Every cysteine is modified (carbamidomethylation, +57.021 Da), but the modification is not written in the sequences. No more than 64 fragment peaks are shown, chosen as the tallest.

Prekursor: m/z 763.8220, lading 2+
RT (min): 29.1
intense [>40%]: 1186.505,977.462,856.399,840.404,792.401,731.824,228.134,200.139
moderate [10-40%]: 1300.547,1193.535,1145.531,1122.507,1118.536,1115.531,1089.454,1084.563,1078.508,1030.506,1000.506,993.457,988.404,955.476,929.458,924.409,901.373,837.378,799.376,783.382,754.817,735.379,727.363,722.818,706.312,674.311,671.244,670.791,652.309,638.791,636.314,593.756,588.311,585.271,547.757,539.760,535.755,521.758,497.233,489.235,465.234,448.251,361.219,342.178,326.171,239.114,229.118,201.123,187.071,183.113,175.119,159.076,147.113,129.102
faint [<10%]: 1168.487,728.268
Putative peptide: DAM[Oxidation]DTHGFGMSSVR (strong, 90%); or DAMDTHGFGM[Oxidation]SSVR (very weak, 10%)
These differ only in where the modification sits.
Elemental formula: C61H95N19O23S2
Calculated monoisotopic mass: 1525.6290 Da
Mass error: +0.3 ppm
From protein: 2-amino-3-ketobutyrate coenzyme A ligase (kbl, A5FM40)
Species: Flavobacterium johnsoniae
Neutral mass: 1525.629 Da
Residues whose order the peaks leave open: G9-M10, S12-V13
Interpreted peaks for the first candidate: 159.076 a2, 175.119 y1, 187.071 b2, 361.219 y3, 448.251 y4, 489.235 y9 2+, 539.760 y10 2+, 636.314 y6, 638.791 y12-CH4SO 2+, 670.791 y12 2+, 674.311 y13-CH4SO 2+, 706.312 y13 2+, 731.824 prec-CH4SO 2+, 754.817 prec-H2O 2+, 783.382 y7, 840.404 y8, 977.462 y9, 1078.508 y10, 1193.535 y11

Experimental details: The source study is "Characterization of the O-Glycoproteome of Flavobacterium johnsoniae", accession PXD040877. Sample species: Flavobacterium johnsoniae UW101. Sample details: strain: UW101; extract: SDS-PAGE gel bands, trypsin digest. The peptides come from proteins digested with trypsin. Spectra from Orbitrap Fusion Lumos.